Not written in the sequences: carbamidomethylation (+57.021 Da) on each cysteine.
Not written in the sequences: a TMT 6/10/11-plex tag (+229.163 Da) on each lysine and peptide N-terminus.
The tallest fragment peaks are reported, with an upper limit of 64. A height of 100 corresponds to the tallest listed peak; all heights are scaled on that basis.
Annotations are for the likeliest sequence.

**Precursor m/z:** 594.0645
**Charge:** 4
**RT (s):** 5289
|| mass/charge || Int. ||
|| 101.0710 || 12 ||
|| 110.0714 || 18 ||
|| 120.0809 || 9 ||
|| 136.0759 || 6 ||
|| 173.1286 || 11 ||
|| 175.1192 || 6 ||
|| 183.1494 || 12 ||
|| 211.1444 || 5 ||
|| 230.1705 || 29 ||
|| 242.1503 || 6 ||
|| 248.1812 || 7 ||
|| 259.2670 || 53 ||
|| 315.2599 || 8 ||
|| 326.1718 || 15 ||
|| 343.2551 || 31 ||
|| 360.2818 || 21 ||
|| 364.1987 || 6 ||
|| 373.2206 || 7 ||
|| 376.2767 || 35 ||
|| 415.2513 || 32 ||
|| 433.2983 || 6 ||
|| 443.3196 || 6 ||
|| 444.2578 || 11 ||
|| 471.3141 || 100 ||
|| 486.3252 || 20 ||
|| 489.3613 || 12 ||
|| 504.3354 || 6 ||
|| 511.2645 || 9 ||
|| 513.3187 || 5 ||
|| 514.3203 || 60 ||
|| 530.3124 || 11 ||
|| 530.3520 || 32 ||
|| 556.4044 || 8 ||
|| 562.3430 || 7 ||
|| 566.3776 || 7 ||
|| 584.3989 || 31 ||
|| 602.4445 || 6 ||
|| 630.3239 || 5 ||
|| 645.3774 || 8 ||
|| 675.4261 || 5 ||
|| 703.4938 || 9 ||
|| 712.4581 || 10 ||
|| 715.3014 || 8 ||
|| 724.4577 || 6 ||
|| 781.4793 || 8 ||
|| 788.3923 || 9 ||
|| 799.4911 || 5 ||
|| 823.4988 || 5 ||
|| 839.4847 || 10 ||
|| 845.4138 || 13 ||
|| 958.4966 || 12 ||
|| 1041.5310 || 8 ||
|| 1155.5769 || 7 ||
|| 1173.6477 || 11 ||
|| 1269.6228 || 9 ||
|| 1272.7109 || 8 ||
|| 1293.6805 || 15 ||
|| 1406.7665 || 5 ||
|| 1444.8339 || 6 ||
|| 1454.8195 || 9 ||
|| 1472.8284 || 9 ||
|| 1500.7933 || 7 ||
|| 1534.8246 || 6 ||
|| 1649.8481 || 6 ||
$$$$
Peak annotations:
845.4138 y7
958.4966 y8
343.2551 b1
471.3141 b2
584.3989 b3
712.4581 b4
799.4911 b5
715.3014 y6-NH3
1041.5310 y9-CH4SO
1155.5769 y10-CH4SO
1269.6228 y11-CH4SO
781.4793 b5-H2O
315.2599 a1
443.3196 a2
556.4044 a3
101.0710 imm Q
110.0714 imm H
230.1705 cleaved tag
Likeliest peptide: LQLQSLQNNM[Oxidation]ILQHPLDV + an aluminium ion in place of three protons (+23.958 Da) (site open)
Confidence: 0.40
Next best: something unlisted, 0.60
Observed mass: 2372.229 Da

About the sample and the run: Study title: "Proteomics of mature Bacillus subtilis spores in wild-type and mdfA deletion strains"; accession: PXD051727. Source organism: Bacillus subtilis PY79. Sample details: strain: PY79; material: mature spores; extract: high pH reversed-phase peptide fraction; fraction: 5. Protease for the digest: trypsin. Recorded on Orbitrap Fusion.